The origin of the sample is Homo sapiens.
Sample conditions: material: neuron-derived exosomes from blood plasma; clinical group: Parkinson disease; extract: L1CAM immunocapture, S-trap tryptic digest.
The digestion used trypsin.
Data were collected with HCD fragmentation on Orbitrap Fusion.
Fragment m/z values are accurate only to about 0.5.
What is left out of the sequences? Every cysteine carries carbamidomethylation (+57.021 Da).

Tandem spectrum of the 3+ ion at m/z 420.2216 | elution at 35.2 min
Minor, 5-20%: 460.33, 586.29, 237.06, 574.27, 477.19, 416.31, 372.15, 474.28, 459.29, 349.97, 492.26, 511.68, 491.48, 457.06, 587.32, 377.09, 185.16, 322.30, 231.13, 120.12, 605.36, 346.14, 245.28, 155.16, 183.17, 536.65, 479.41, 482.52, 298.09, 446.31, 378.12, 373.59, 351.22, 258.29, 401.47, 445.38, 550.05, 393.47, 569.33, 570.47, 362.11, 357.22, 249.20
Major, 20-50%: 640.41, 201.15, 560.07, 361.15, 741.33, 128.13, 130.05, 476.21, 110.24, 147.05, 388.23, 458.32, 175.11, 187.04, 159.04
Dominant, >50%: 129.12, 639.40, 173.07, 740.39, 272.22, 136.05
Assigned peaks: 175.11 (y1); 272.22 (y2); 460.33 (y4); 187.04 (b2); 159.04 (a2)
Suggested sequence: EGASRNLASTPR, probability 95%
Elemental formula: C50H87N19O19
Calculated mass: 1257.6426 Da
Intensity explained: 10%
Bonds covered: 4 of 11
Species: Homo sapiens
Order not shown by the fragments: E1-G2, A3-A8, S9-T10